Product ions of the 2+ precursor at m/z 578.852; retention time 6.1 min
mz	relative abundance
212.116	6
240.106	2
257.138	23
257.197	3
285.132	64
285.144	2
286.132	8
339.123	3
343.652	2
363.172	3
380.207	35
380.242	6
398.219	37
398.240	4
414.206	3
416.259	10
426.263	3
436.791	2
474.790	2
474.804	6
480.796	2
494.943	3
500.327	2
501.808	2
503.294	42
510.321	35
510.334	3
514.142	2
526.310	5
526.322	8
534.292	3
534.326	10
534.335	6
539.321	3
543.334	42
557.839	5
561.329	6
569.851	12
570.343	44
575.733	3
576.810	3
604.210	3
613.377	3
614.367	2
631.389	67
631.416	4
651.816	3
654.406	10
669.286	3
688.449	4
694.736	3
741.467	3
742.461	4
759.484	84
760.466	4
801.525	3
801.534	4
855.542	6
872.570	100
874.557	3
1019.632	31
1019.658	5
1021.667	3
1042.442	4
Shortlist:
1) HFIKKSLGRA (high, 99%)
PTMs: none
Chemical formula: C53H89N17O12
Theoretical neutral mass: 1155.6877 Da
Cleavages seen: 7 of 9
Measured neutral mass: 1155.689 Da
Order not shown by the fragments: L7-R9
Peaks accounted for: 257.14 [a(2)] | 257.20 [KK internal] | 285.13 [b(2)] | 380.21 [b(3)-H2O] | 380.24 [y(7)^2+] | 398.22 [b(3)] | 416.26 [y(4)] | 436.79 [y(8)^2+] | 501.81 [y(9)-NH3^2+] | 503.29 [y(5)] | 510.32 [y(9)^2+] | 526.31 [b(4)] | 534.33 [b(9)^2+] | 569.85 [parent-H2O^2+] | 570.34 [parent-NH3^2+] | 613.38 [y(6)-H2O] | 614.37 [y(6)-NH3] | 631.39 [y(6)] | 654.41 [b(5)] | 741.47 [y(7)-H2O] | 742.46 [y(7)-NH3] | 759.48 [y(7)] | 855.54 [y(8)-NH3] | 872.57 [y(8)] | 1019.63 [y(9)]

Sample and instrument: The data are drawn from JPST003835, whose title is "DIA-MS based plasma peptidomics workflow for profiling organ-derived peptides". The specimen is from Mus musculus. Sample details: material: kidney; extract: endogenous peptide extract. Enzyme field: none; sample not digested. Spectrometer: timsTOF HT.